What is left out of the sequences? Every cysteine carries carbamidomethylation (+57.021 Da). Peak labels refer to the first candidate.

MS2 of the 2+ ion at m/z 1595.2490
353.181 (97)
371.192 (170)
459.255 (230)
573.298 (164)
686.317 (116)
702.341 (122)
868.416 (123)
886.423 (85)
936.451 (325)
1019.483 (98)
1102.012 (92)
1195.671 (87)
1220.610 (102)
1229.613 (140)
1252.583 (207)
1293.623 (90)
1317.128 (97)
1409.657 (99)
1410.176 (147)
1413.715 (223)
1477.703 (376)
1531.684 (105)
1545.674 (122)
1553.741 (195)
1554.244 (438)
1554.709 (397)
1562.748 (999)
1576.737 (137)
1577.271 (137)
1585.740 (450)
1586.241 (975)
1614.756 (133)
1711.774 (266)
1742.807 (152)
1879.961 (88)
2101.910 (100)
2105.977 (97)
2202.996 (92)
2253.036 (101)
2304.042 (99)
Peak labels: -
Likeliest peptide: not identified

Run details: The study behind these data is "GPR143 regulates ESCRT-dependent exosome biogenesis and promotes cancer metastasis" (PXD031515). The sample derives from Homo sapiens. Measurements were performed with Q Exactive as the instrument.